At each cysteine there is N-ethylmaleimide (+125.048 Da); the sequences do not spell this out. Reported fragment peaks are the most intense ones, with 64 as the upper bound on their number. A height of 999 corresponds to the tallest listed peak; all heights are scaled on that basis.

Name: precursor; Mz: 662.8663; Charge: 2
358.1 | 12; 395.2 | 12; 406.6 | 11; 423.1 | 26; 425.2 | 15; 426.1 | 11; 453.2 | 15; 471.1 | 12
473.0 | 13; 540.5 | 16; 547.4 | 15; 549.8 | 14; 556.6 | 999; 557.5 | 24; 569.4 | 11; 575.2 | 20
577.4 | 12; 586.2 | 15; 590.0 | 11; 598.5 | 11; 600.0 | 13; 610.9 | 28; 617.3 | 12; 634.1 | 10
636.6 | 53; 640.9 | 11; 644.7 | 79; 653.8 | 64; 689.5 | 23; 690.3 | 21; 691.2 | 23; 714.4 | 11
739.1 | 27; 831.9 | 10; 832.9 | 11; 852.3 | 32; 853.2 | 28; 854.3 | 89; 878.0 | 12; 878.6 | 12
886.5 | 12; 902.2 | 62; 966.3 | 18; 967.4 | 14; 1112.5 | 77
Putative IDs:
1. VLPIYQSTTFR | near certain
Elemental formula: C62H97N15O17
Error: -0.5 ppm
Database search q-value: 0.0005
Residues the ladder does not order: V1-L2, P3-Y5, Q6-R11
Labelled peaks: {"556.6": "y9²⁺", "653.8": "parent-H2O²⁺", "739.1": "y6", "1112.5": "y9"}

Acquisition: Protease for the digest: trypsin. MS instrument: Orbitrap Fusion Lumos | fragmentation: CID. MS2 resolution: low (0.5 m/z tolerance).